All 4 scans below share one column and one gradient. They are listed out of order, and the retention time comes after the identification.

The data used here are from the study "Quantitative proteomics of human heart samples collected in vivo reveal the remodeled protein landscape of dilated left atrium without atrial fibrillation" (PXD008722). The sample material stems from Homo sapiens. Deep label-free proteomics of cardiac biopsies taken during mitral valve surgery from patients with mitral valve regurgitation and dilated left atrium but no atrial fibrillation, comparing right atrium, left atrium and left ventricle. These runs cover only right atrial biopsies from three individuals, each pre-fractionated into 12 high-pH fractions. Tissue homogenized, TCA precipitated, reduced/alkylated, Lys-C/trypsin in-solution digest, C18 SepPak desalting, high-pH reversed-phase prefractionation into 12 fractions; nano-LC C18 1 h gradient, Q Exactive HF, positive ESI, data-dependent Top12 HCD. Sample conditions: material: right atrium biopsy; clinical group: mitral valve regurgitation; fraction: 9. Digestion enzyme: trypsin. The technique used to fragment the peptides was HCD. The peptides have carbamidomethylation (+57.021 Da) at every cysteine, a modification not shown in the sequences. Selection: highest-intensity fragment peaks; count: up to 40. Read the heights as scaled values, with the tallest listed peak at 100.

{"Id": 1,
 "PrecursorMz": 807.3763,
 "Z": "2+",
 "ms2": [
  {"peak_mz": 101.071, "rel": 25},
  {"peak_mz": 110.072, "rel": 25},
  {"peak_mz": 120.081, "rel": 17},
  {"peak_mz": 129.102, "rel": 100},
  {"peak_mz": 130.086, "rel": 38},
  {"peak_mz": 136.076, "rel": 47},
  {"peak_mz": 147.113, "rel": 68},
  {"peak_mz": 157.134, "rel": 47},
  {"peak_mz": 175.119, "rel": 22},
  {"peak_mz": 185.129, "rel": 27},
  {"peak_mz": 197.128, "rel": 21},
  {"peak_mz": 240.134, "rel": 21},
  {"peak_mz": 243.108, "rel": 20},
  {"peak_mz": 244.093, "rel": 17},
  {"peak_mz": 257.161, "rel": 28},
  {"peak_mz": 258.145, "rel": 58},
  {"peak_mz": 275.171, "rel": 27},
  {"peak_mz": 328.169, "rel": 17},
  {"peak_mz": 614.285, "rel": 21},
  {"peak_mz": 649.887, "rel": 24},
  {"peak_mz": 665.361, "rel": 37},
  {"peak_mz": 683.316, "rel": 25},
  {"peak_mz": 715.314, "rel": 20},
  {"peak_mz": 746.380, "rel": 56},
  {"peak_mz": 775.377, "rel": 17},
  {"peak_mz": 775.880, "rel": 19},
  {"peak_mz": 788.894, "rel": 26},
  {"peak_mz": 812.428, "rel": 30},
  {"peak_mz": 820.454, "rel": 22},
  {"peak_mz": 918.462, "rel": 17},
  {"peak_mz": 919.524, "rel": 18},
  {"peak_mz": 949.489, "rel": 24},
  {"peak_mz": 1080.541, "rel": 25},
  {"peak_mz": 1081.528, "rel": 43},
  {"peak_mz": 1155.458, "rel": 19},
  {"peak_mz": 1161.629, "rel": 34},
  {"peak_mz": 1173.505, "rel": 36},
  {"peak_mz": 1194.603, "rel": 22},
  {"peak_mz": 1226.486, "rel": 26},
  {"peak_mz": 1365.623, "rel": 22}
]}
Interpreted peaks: 147.113 (y1); 275.171 (y2); 665.361 (y6); 812.428 (y7); 949.489 (y8); 614.285 (y10++); 715.314 (y12++); 185.129 (b2); 1226.486 (b11); 129.102 (y1-H2O); 130.086 (y1-NH3); 257.161 (y2-H2O); 258.145 (y2-NH3); 1365.623 (y12-CH4SO); 683.316 (y12-CH4SO++); 157.134 (a2); 775.377 (parent-CH4SO++); 101.071 (imm Q); 110.072 (imm H); 120.081 (imm F); 136.076 (imm Y); 775.880 (parent-CH4SO++ iso1)
Suggested sequence: ALSN[Deamidated]M[Oxidation]MHFGGYIQK
Confidence: fairly confident
Alternatives: ALSN[Deamidated]MM[Oxidation]HFGGYIQK, doubtful
The site of the modification is ambiguous.
Eluted at 36.2 min

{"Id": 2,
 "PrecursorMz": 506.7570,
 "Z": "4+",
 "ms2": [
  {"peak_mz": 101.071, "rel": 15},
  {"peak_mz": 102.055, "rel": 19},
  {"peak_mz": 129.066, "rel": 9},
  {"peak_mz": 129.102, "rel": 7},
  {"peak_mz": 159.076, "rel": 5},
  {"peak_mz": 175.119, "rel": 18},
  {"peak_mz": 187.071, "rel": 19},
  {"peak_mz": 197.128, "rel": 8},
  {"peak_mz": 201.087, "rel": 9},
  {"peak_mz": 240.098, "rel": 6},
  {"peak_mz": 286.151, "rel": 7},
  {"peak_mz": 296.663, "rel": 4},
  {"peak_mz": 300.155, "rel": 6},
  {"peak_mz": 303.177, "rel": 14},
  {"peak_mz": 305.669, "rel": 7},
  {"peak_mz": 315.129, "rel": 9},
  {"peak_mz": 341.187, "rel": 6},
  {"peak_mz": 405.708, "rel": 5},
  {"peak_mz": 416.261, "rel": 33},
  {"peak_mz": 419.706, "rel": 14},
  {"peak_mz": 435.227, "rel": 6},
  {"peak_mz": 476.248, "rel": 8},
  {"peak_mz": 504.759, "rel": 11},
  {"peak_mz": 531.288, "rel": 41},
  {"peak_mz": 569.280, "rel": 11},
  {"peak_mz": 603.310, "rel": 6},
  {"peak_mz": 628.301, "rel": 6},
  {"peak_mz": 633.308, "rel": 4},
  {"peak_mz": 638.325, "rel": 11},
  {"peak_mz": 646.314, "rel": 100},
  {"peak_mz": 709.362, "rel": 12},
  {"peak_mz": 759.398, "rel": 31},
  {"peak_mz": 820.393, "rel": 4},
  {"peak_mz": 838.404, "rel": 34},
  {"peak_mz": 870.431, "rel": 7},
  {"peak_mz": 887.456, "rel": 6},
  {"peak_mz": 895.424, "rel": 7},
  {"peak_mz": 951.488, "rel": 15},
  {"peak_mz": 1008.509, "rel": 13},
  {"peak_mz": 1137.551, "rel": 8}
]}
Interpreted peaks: 175.119 (y1); 303.177 (y2); 416.261 (y3); 531.288 (y4); 646.314 (y5); 759.398 (y6); 887.456 (y7); 638.325 (b6); 709.362 (b7); 838.404 (b8); 419.706 (b8++); 951.488 (b9); 476.248 (b9++); 1008.509 (b10); 504.759 (b10++); 1137.551 (b11); 569.280 (b11++); 633.308 (b12++); 286.151 (y2-NH3); 628.301 (y5-H2O); 870.431 (y7-NH3); 435.227 (y7-H2O++); 820.393 (b8-H2O); 159.076 (int AD-CO); 187.071 (int AD); 201.087 (int AE); 300.155 (int VAE); 315.129 (int GEQ); 101.071 (imm Q); 102.055 (imm E)
Suggested sequence: KHADSVAELGEQIDN[Deamidated]LQR
Confidence: confident
Eluted at 36.9 min

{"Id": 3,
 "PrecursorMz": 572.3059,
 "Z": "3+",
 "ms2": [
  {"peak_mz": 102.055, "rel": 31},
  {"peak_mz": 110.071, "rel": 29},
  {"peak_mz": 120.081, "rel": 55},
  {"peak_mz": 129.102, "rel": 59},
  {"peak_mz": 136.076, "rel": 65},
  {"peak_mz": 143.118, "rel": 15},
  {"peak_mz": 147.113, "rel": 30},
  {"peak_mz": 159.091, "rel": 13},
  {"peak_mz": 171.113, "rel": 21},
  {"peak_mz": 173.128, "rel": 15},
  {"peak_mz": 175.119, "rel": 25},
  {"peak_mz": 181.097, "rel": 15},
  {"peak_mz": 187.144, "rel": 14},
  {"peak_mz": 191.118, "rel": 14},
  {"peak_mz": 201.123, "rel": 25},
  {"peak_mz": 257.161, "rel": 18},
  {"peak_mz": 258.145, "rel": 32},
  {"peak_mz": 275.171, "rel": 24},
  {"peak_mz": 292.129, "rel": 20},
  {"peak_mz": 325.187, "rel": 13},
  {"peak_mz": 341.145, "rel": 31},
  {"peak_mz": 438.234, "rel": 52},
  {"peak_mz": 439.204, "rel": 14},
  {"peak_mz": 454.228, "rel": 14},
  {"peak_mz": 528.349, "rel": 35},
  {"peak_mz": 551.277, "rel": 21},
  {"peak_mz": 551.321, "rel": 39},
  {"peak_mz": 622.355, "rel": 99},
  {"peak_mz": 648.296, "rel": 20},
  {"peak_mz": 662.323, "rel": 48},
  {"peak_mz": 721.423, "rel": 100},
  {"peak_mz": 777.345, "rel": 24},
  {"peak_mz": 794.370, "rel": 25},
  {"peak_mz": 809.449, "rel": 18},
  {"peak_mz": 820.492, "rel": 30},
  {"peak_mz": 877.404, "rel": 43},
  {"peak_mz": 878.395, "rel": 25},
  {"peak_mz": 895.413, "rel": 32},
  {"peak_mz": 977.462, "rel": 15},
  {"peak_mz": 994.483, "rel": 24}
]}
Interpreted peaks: 147.113 (y1); 275.171 (y2); 438.234 (y3); 551.321 (y4); 622.355 (y5); 721.423 (y6); 820.492 (y7); 809.449 (y14++); 341.145 (b3); 551.277 (b5); 794.370 (b7); 895.413 (b8); 994.483 (b9); 129.102 (y1-H2O); 257.161 (y2-H2O); 258.145 (y2-NH3); 648.296 (b6-NH3); 777.345 (b7-NH3); 877.404 (b8-H2O); 878.395 (b8-NH3); 439.204 (b8-H2O++); 977.462 (b9-NH3); 143.118 (int VA-CO); 171.113 (int VA); 173.128 (int TV-CO); 201.123 (int TV); 292.129 (int YQ); 325.187 (int PLN); 454.228 (int PLNE); 102.055 (imm E); 136.076 (imm Y)
Suggested sequence: N[Ammonia-loss]KDPLNETVVALYQK
Confidence: fairly confident
Eluted at 43.4 min

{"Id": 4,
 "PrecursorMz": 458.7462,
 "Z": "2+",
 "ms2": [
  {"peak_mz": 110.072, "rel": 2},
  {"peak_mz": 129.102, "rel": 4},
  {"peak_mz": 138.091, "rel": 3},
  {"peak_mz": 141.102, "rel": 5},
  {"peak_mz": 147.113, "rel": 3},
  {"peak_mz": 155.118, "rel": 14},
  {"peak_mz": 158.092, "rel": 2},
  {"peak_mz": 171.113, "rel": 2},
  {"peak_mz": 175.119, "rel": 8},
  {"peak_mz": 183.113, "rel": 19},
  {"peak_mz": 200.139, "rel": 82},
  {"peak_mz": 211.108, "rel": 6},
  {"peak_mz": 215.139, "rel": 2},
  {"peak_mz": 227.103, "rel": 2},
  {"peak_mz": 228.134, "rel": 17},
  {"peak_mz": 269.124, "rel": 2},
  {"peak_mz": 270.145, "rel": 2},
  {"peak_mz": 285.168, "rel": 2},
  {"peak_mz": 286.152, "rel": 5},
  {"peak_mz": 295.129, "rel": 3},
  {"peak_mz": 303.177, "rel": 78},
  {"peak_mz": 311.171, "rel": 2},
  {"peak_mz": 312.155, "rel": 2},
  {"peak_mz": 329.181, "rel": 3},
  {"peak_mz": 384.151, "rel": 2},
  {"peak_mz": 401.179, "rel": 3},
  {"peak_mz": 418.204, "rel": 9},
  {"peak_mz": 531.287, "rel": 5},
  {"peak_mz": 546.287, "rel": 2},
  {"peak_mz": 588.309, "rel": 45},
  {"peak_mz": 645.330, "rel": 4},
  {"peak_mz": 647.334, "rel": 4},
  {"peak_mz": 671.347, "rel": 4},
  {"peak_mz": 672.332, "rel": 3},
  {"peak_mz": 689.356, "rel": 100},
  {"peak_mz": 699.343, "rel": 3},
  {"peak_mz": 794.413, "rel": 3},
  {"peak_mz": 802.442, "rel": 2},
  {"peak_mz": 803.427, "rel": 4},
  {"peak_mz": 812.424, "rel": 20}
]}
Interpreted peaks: 175.119 (y1); 303.177 (y2); 418.204 (y3); 531.287 (y4); 588.309 (y5); 689.356 (y6); 802.442 (y7); 228.134 (b2); 329.181 (b3); 158.092 (y1-NH3); 285.168 (y2-H2O); 286.152 (y2-NH3); 401.179 (y3-NH3); 671.347 (y6-H2O); 672.332 (y6-NH3); 211.108 (b2-NH3); 311.171 (b3-H2O); 312.155 (b3-NH3); 200.139 (a2); 171.113 (int GL); 215.139 (int LT)
Suggested sequence: NLTGLN[Deamidated]QR
Confidence: confident
Eluted at 17.3 min